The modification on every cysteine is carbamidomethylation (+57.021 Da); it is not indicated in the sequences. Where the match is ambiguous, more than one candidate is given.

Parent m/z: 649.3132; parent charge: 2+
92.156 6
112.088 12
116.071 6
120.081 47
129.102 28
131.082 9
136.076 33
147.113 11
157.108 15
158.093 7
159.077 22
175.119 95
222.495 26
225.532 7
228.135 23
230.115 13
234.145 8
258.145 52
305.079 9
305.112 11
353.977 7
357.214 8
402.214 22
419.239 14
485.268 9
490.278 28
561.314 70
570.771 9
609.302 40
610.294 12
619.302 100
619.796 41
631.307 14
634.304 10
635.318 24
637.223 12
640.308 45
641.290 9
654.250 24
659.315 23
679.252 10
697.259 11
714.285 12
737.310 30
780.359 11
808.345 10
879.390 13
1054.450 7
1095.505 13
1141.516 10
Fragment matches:
175.12: y1 +R
419.24: y3 +PF
490.28: y4 +A
561.31: y5 +A
714.29: y6 +D[+37.9469]
159.08: b2 +SA
258.15: b3 +V
357.21: b4 +V
485.27: b5 +Q
737.31: b7 +VD[+37.9469]
808.35: b8 +A
879.39: b9 +A
157.11: y1-H2O
158.09: y1-NH3
402.21: y3-NH3
697.26: y6-NH3
131.08: a2
780.36: a8
640.31: prec-H2O++
228.14: int. VQ
112.09: immonium R-NH3
120.08: immonium F
Sequence: SAVVQVDAAPFR + a calcium ion in place of two protons (+37.947 Da) (site open)
Assignment confidence: highly likely, 90%
Neutral mass: 1296.612 Da

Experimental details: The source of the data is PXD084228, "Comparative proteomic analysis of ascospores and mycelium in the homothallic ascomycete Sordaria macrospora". Sample source (organism): Sordaria macrospora. The study compares the proteomes of wild-type Sordaria macrospora sexual spores (ascospores) and vegetative mycelium to understand spore stress resistance. Three biological replicates per stage were analysed by label-free quantitative LC-MS after gel fractionation of each sample. The sample: genotype: wild type; medium: SWG medium. Proteins were digested with trypsin. Peptides were fragmented with HCD and the spectra were recorded on Q Exactive HF.